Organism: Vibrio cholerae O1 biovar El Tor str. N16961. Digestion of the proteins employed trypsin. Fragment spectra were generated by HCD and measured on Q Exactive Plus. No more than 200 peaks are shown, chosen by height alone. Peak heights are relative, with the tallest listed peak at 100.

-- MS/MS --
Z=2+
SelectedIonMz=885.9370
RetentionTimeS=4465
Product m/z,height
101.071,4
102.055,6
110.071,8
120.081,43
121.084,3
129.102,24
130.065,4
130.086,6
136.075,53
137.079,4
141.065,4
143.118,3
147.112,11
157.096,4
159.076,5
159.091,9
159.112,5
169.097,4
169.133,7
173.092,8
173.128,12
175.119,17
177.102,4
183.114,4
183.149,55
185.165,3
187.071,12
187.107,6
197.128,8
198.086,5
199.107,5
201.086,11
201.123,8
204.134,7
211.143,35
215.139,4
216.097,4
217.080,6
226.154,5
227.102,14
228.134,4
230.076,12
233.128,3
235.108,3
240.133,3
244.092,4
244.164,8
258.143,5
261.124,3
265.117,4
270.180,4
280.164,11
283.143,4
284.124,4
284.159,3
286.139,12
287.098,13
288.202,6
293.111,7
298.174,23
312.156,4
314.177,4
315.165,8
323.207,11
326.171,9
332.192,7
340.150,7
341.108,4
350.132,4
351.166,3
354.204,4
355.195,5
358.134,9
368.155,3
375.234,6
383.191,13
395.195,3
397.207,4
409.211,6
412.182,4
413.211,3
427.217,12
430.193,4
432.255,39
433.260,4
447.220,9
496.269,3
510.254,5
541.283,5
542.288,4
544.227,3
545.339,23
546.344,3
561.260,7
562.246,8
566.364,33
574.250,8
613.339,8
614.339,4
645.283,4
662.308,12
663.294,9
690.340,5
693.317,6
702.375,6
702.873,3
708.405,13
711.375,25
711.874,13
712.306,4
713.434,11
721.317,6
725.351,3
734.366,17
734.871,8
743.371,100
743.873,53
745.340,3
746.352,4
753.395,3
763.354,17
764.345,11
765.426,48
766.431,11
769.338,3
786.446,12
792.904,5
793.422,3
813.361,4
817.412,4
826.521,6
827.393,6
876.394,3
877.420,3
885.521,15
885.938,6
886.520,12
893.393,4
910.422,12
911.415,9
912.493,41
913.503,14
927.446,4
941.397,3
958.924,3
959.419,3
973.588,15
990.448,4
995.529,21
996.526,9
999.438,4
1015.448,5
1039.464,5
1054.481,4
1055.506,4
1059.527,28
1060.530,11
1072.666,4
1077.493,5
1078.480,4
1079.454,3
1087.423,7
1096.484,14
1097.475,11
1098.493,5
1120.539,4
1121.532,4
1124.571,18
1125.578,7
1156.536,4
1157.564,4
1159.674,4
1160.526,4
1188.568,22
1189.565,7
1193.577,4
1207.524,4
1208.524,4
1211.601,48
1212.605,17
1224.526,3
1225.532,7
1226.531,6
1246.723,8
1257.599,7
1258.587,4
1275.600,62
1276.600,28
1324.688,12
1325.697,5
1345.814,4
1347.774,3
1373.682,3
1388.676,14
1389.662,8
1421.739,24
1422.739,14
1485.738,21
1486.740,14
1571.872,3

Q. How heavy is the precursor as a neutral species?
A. Applying (m/z − 1.00728) × 2 yields 1769.859 Da.

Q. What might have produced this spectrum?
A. ADVPLSEM(ox)FGYIGSLR - confident

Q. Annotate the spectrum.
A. [(102.055, "immonium E"), (120.081, "immonium F"), (121.084, "immonium F M+1"), (136.075, "immonium Y"), (137.079, "immonium Y M+1"), (159.076, "a2"), (169.133, "VP-CO internal"), (173.128, "LS-CO internal"), (175.119, "y1"), (183.114, "LS-H2O internal"), (183.149, "PL-CO internal"), (187.071, "b2"), (197.128, "VP internal"), (201.123, "LS internal"), (211.143, "PL internal"), (217.080, "SE internal"), (258.143, "a3"), (280.164, "PLS-H2O internal"), (286.139, "b3"), (288.202, "y2"), (298.174, "PLS internal"), (312.156, "DVP internal"), (355.195, "a4"), (375.234, "y3"), (383.191, "b4"), (427.217, "PLSE internal"), (432.255, "y4"), (433.260, "y4 M+1"), (545.339, "y5"), (546.344, "y5 M+1"), (574.250, "PLSEM(ox) internal"), (708.405, "y6"), (711.375, "y13-CH4SO++"), (711.874, "y13-CH4SO++ M+1"), (721.317, "PLSEM(ox)F internal"), (734.366, "y13-H2O++"), (734.871, "y13-H2O++ M+1"), (743.371, "y13++"), (743.873, "y13++ M+1"), (765.426, "y7"), (766.431, "y7 M+1"), (792.904, "y14++"), (877.420, "parent-NH3++"), (885.938, "parent++"), (912.493, "y8"), (913.503, "y8 M+1"), (995.529, "y9-CH4SO"), (996.526, "y9-CH4SO M+1"), (1059.527, "y9"), (1060.530, "y9 M+1"), (1124.571, "y10-CH4SO"), (1125.578, "y10-CH4SO M+1"), (1188.568, "y10"), (1189.565, "y10 M+1"), (1211.601, "y11-CH4SO"), (1212.605, "y11-CH4SO M+1"), (1257.599, "y11-H2O"), (1275.600, "y11"), (1276.600, "y11 M+1"), (1324.688, "y12-CH4SO"), (1325.697, "y12-CH4SO M+1"), (1388.676, "y12"), (1421.739, "y13-CH4SO"), (1422.739, "y13-CH4SO M+1"), (1485.738, "y13"), (1486.740, "y13 M+1")]